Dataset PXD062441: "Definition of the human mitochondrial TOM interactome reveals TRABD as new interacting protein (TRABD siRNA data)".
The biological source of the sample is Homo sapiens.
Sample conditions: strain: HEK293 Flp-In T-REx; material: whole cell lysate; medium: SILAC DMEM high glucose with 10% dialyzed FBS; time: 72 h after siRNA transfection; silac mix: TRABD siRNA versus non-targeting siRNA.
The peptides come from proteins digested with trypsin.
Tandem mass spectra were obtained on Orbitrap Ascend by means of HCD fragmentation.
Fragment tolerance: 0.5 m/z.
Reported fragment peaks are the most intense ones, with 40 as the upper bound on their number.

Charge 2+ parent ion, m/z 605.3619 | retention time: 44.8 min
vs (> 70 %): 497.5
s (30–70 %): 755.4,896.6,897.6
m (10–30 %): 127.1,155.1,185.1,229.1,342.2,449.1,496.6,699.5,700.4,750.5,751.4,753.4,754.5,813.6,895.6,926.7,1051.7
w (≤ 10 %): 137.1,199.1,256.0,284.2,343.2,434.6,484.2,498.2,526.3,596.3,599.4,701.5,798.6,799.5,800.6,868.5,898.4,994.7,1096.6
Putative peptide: LAVLITNSNVR[Label:13C(6)15N(4)], probability 90%
Monoisotopic mass: 1208.7116 Da
Matched intensity: 13%
Cleavages seen: 4 of 10
Matched peaks:
- 185.1: y1 or b2
- 596.3: precursor-H2O^2
- 599.4: y5
- 700.4: y6
- 701.5: y6 isotope
- 813.6: y7
- 926.7: y8 or b9
- 1096.6: y10